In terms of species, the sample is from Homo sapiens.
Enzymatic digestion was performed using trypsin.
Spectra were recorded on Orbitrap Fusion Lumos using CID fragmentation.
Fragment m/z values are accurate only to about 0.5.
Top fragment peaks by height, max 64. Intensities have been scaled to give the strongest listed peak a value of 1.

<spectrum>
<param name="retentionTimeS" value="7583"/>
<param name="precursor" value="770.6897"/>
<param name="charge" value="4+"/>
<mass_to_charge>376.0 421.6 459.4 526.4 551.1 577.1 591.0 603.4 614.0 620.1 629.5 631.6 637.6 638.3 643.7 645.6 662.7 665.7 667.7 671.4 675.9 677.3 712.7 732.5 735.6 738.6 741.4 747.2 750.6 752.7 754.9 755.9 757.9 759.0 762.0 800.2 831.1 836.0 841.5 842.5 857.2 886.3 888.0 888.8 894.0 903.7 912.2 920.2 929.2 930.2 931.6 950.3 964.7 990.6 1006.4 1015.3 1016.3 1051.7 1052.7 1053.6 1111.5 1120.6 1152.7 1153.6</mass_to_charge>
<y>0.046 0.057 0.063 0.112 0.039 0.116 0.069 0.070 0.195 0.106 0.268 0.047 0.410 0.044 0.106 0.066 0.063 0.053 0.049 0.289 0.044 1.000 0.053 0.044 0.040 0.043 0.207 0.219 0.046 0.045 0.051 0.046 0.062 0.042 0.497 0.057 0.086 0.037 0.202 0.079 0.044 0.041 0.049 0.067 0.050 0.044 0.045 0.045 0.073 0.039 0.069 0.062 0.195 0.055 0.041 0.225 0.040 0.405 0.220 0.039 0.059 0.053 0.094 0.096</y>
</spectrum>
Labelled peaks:
459.4 y5
841.5 y9
1051.7 y11 +PL
526.4 y11 2+
1152.7 y12 +T
577.1 y12 2+
741.4 y16 2+
912.2 y19 2+ +PLM
750.6 b5
629.5 b10 2+
857.2 b14 2+
929.2 b16 2+ +GS
620.1 b16 3+
964.7 b17 2+ +A
1015.3 b18 2+ +T
677.3 b18 3+
747.2 b20 3+ +PL
637.6 b17-H2O 3+
643.7 b17 3+ or y7
842.5 y9 isotope
1052.7 y11 isotope
Assignment: [+229.1629]-RGHAVPPTLVPLMNGSATPLPTALGLGGR
Reliability: probable, 90%
Mods: a TMT 6/10/11-plex tag on the N-terminus
Formula: C134[13C]4H232N39[15N]O37S
Calculated mass: 3078.7327 Da
Bond coverage: 9 of 28
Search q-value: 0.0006
Taxon: Homo sapiens
Observed mass: 3078.730 Da